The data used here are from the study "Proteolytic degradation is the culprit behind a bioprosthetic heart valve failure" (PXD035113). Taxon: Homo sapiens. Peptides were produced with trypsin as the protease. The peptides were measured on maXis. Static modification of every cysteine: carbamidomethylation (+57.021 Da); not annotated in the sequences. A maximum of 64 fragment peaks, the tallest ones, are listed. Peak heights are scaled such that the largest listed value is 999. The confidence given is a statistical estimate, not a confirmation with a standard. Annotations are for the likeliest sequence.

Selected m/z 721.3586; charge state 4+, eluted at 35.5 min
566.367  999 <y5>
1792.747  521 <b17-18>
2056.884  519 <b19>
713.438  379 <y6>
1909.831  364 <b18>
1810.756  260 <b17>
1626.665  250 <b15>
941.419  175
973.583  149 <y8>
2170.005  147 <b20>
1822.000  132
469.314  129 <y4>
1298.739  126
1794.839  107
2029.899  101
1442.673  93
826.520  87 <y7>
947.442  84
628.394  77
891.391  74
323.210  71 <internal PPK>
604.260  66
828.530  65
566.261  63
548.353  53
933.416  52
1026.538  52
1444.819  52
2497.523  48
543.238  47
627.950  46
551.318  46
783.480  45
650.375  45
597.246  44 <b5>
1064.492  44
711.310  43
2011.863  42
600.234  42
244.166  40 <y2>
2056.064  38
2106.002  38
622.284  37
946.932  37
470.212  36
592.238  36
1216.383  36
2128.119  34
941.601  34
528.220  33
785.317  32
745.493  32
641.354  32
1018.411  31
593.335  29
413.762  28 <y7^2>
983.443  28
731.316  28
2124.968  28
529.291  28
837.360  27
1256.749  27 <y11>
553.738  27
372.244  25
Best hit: THTCPPCPAPELLGGPSVFLFPPKPK + a potassium ion in place of a proton (+37.956 Da) (site open)
Conf.: 40%